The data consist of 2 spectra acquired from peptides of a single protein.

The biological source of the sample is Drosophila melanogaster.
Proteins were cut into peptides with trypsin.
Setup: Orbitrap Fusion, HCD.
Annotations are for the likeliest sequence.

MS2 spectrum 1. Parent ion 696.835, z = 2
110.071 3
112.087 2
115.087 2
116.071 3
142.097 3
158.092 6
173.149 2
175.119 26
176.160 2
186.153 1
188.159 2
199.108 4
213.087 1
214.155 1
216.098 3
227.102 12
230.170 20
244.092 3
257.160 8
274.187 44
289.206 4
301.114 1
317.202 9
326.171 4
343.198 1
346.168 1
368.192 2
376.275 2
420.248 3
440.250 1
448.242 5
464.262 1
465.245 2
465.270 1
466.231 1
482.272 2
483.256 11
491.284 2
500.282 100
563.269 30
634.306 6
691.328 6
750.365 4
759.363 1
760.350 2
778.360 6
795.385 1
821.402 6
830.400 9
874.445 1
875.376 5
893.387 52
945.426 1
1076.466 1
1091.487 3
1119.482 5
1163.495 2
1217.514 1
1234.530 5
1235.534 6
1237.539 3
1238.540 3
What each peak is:
y1 +R	175.119
y2 +V	274.187
y4 +PE	500.282
y7 +GSD	759.363
y8 +A	830.400
y9 +D	945.426
y10 +M	1076.466
b1 +[TMT6plex]-S	317.202
b2 +M	448.242
b3 +D	563.269
b4 +A	634.306
b5 +G	691.328
b6 +S	778.360
b7 +D	893.387
b9 +PE	1119.482
y1-NH3	158.092
y2-NH3	257.160
y4-H2O	482.272
y4-NH3	483.256
b6-H2O	760.350
b7-H2O	875.376
a1	289.206
a2	420.248
a6	750.365
a9	1091.487
int. PE-CO	199.108
int. DP	213.087
int. AGS	216.098
int. PE	227.102
int. DAG	244.092
int. PEV	326.171
imm. R-NH3	112.087
whole tag	230.170
Candidate: [TMT6plex]-SMDAGSDPEVR (very high)

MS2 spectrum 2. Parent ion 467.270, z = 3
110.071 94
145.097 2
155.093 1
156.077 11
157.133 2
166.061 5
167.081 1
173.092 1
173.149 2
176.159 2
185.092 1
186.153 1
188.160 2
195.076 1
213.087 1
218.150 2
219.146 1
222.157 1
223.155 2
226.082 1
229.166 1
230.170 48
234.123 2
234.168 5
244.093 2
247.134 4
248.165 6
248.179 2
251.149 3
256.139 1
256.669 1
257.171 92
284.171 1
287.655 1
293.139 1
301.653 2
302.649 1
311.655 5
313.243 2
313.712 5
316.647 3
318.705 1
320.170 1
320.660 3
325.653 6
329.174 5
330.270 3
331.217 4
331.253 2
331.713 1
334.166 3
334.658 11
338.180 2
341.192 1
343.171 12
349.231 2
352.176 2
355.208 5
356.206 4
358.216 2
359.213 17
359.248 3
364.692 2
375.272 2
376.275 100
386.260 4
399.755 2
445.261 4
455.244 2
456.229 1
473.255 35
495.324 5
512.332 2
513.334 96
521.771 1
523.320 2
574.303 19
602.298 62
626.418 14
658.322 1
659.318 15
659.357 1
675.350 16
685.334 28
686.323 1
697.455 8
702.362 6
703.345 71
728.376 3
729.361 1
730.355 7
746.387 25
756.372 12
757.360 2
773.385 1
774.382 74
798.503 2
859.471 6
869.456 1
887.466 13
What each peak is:
y1 +K[TMT6plex]	376.275
y2 +H	513.334
y2^2	257.171
y3 +I	626.418
y3^2	313.712
y4 +A	697.455
y4^2	349.231
y5 +T	798.503
y5^2	399.755
b1 +[TMT6plex]-E	359.213
b2 +N	473.255
b3 +E	602.298
b4 +T	703.345
b5 +A	774.382
b6 +I	887.466
y1-NH3	359.248
y2-H2O	495.324
b2-H2O	455.244
b2-NH3	456.229
b4-H2O	685.334
b4-NH3	686.323
b5-H2O	756.372
b5-NH3	757.360
b6-H2O	869.456
a1	331.217
a2	445.261
a3	574.303
a4	675.350
a5	746.387
a6	859.471
int. TA-CO	145.097
int. TA	173.092
int. IH-CO	223.155
int. NE-H2O	226.082
int. NE	244.093
int. IH	251.149
imm. H	110.071
whole tag	230.170
Candidate: [TMT6plex]-ENETAIHK[TMT6plex] (very high)

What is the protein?
FI07923p (Karybeta3, Q9VN44).

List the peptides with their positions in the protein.
SMDAGSDPEVR (177-187), ENETAIHK (204-211).

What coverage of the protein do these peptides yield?
They cover 19 of 1105 residues (2%).